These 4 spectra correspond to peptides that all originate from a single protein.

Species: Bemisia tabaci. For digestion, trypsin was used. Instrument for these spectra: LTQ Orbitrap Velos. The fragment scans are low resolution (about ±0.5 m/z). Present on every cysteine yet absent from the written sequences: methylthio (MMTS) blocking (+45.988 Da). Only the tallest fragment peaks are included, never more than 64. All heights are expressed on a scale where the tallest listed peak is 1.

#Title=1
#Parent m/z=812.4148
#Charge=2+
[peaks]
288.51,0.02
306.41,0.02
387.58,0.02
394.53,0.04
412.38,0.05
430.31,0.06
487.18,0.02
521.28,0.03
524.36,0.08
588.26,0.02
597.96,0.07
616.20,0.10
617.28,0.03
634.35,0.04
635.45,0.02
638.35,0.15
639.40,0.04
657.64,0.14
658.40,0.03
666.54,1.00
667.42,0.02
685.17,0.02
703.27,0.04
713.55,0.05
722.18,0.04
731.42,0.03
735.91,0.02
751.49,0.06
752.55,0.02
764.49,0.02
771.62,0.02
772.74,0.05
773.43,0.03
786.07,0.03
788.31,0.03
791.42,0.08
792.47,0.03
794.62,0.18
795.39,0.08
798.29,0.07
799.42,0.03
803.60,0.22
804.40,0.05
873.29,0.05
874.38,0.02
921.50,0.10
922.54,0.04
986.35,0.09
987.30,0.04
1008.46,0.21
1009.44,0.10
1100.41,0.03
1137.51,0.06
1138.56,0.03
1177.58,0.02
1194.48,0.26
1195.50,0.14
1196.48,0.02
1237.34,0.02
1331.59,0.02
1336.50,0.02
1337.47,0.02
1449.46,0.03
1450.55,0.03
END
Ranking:
1. YEHGESLGINHVLR | 0.99
Labelled peaks: b3 at 430.31, b4 at 487.18, y4 at 524.36, a5 at 588.26, b5 at 616.20, b5 isotope at 617.28, y5 at 638.35, y5 isotope at 639.40, y12++ at 666.54, b6-H2O at 685.17, b6 at 703.27, y6 at 751.49, y6 isotope at 752.55, a7 at 788.31, y7-NH3 at 791.42, y7-NH3 isotope at 792.47, b7-H2O at 798.29, b7-H2O isotope at 799.42, parent-H2O++ at 803.60, b8 at 873.29, b8 isotope at 874.38, y8 at 921.50, y8 isotope at 922.54, b9 at 986.35, b9 isotope at 987.30, y9 at 1008.46, y9 isotope at 1009.44, b10 at 1100.41, y10 at 1137.51, y10 isotope at 1138.56, y11-NH3 at 1177.58, y11 at 1194.48, y11 isotope at 1195.50, b11 at 1237.34, b12 at 1336.50, b12 isotope at 1337.47, b13 at 1449.46, b13 isotope at 1450.55

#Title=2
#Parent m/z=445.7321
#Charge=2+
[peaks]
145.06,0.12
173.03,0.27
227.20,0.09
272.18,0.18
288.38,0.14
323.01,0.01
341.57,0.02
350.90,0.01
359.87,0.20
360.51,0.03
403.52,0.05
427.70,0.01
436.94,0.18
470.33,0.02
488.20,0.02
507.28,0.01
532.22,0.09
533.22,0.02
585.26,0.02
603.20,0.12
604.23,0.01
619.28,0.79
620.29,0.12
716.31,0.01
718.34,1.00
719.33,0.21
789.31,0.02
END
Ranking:
1. TAVSEDLR | 0.99
Labelled peaks: a2 at 145.06, b2 at 173.03, b3 at 272.18, y6++ at 359.87, parent-H2O++ at 436.94, b5 at 488.20, y4 at 532.22, y4 isotope at 533.22, b6-H2O at 585.26, b6 at 603.20, b6 isotope at 604.23, y5 at 619.28, y5 isotope at 620.29, b7 at 716.31, y6 at 718.34, y6 isotope at 719.33

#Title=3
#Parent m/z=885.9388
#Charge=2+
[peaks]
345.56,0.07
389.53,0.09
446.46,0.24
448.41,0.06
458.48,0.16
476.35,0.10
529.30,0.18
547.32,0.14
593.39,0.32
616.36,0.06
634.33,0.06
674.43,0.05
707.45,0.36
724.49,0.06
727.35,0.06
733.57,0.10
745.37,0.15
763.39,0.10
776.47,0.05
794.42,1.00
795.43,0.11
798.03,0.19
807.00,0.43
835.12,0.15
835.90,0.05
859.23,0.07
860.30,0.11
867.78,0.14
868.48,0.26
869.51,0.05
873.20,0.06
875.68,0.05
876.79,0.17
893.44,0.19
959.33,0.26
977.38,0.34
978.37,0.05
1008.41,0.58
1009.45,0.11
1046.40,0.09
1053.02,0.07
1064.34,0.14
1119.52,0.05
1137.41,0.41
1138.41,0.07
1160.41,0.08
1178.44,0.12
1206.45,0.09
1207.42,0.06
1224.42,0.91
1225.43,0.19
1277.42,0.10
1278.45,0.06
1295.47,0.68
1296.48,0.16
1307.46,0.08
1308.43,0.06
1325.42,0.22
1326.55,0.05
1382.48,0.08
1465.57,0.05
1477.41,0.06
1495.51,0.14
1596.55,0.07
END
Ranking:
1. SAFGLASEDVSNFGLTR | 0.99
Labelled peaks: b5 at 476.35, b6-H2O at 529.30, b6 at 547.32, y5 at 593.39, b7-H2O at 616.36, b7 at 634.33, y6 at 707.45, y14-H2O++ at 724.49, y14++ at 733.57, b8-H2O at 745.37, b8 at 763.39, y7-H2O at 776.47, y7 at 794.42, y7 isotope at 795.43, y15-H2O++ at 798.03, y15++ at 807.00, b9-H2O at 860.30, parent-H2O++ at 876.79, y8 at 893.44, b10-H2O at 959.33, b10 at 977.38, b10 isotope at 978.37, y9 at 1008.41, y9 isotope at 1009.45, b11-H2O at 1046.40, b11 at 1064.34, y10-H2O at 1119.52, y10 at 1137.41, y10 isotope at 1138.41, b12-H2O at 1160.41, b12 at 1178.44, y11-H2O at 1206.45, y11 at 1224.42, y11 isotope at 1225.43, y12 at 1295.47, y12 isotope at 1296.48, b13-H2O at 1307.46, b13 at 1325.42, b13 isotope at 1326.55, b14 at 1382.48, y14 at 1465.57, b15 at 1495.51, b16 at 1596.55

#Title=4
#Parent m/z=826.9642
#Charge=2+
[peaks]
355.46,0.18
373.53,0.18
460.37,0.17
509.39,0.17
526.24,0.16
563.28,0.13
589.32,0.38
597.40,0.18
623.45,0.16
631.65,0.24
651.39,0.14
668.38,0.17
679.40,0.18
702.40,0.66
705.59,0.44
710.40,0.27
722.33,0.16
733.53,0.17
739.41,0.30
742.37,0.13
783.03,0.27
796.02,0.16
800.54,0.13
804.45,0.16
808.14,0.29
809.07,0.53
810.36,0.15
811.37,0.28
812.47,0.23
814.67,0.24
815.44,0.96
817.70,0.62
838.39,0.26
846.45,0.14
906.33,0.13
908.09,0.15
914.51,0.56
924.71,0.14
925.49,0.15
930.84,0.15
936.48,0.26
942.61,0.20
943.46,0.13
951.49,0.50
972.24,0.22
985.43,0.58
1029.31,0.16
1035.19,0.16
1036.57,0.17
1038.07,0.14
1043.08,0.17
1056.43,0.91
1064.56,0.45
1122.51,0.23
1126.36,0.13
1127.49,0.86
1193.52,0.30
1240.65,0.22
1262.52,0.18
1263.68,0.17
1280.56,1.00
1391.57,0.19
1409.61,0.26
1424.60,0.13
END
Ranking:
1. GINQLAAAVLLESEPK | 0.99
Labelled peaks: y4 at 460.37, b5-NH3 at 509.39, b5 at 526.24, y5 at 589.32, b6 at 597.40, b7-NH3 at 651.39, b7 at 668.38, y6 at 702.40, b8-NH3 at 722.33, b8 at 739.41, y7 at 815.44, parent-H2O++ at 817.70, b9 at 838.39, y8 at 914.51, b10 at 951.49, y9 at 985.43, y10 at 1056.43, b11 at 1064.56, y11 at 1127.49, b12 at 1193.52, y12 at 1240.65, b13-H2O at 1262.52, b13-H2O isotope at 1263.68, b13 at 1280.56, b14-H2O at 1391.57, b14 at 1409.61

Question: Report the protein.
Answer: Uncharacterized protein (BEMITA_LOCUS8091, A0A9P0AEW0).

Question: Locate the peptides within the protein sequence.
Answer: YEHGESLGINHVLR (67-80), SAFGLASEDVSNFGLTR (81-97), GINQLAAAVLLESEPK (362-377), TAVSEDLR (378-385).

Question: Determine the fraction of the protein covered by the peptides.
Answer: A total of 55 of 442 residues (12%).